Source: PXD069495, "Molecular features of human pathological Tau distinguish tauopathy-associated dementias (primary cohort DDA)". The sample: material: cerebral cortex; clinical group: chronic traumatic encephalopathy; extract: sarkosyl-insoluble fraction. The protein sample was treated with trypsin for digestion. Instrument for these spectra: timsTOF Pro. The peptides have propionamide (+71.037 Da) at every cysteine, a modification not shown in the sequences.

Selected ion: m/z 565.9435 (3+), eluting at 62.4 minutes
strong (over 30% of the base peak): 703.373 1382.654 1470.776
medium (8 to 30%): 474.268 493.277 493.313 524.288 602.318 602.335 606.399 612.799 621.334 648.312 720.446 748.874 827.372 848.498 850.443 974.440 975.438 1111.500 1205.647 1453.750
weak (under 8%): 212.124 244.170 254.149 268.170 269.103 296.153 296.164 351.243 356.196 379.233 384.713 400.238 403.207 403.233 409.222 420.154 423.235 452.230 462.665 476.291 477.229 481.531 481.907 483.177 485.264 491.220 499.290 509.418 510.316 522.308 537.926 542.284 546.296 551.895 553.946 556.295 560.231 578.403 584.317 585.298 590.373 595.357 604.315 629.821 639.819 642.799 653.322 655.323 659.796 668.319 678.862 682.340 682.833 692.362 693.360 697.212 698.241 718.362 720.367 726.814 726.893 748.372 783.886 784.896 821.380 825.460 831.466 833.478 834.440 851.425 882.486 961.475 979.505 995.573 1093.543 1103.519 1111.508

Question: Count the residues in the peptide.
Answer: 14 residues long.

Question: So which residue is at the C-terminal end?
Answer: Arginine, R.

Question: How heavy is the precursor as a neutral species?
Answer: 1694.809 Da, the result of (m/z minus 1.00728) times 3.

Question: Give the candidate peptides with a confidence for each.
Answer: EAISALHFCETFTR
Probability: 99%

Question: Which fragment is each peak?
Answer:
  212.124 y3 2+
  296.164 b3-H2O
  409.222 int SALH
  423.235 y3
  524.288 y4
  612.799 y9 2+
  648.312 y10 2+
  653.322 y5
  682.833 y11-H2O 2+
  748.372 y12 2+
  783.886 y13 2+
  827.372 y6
  974.440 y7
  1111.500 y8
  1382.654 y11